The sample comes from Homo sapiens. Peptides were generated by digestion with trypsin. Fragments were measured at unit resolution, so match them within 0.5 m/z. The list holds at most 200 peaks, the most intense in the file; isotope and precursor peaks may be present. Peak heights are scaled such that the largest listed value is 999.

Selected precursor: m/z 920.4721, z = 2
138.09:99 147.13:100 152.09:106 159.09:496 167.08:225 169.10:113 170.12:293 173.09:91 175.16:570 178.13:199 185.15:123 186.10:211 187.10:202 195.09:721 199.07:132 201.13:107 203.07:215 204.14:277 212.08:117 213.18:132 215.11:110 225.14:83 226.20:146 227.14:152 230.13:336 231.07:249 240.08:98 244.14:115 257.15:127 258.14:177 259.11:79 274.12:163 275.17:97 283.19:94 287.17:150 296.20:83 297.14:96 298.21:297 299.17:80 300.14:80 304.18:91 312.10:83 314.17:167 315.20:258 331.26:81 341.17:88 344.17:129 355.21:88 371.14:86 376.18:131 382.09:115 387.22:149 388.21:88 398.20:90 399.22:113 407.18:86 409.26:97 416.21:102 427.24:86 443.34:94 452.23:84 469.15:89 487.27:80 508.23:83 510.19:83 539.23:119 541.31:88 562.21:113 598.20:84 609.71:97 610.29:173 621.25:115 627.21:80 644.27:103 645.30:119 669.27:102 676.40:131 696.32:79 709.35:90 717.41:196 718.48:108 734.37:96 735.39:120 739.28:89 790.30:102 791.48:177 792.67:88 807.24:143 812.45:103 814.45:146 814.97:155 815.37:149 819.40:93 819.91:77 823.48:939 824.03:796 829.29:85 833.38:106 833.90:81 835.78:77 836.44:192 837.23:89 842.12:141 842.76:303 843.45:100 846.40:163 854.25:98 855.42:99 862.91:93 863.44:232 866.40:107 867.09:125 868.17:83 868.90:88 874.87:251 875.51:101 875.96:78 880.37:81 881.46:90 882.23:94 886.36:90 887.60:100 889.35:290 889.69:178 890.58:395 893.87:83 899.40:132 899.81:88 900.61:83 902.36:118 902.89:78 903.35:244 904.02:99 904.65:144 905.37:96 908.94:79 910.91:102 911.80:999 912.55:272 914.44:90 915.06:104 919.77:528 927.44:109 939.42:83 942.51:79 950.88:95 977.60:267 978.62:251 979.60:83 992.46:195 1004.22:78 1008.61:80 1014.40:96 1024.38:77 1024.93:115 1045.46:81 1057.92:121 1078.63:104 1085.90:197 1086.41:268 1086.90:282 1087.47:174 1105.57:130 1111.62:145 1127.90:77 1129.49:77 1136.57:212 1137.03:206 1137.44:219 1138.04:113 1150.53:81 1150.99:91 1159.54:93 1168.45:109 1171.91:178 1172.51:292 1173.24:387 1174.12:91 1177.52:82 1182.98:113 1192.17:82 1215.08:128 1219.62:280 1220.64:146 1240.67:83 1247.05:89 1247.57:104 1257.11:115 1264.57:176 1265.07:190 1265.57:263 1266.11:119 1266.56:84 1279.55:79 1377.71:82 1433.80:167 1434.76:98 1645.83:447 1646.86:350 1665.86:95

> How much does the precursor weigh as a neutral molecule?
Computed: 1838.930 Da. Method: (m/z − 1.00728) × 2.

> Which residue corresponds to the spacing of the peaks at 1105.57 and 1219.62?
It works out to 114.05, which fits asparagine (N) (residue mass 114.04).

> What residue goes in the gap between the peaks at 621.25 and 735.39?
A residue mass of 114.04, that of asparagine (N), matches the observed gap of 114.14.

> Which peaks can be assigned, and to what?
y1 at 175.16, y3 at 387.22, y6 at 791.48, y8 at 977.60, y9 at 1105.57, y10 at 1219.62, y12 at 1433.80, y14 at 1645.83, y14^2+ at 823.48, b2 at 195.09, b4 at 407.18, b5 at 508.23, b6 at 621.25, b7 at 735.39, b8 at 863.44, b15 at 1665.86, y2-17 at 257.15, b8-17 at 846.40, b9-17 at 903.35, a2 at 167.08, b3-18 or y2 at 274.12, b7-18 or y12^2+ at 717.41, precursor-18^2+ at 911.80, y6 isotope at 792.67, y10 isotope at 1220.64, y12 isotope at 1434.76, y14 isotope at 1646.86

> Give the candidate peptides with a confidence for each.
GHPDTLNQGEFKELVR - 0.99

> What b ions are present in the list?
b2, b4, b5, b6, b7, b8 and b15.

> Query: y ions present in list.
y1, y3, y6, y8, y9, y10, y12 and y14.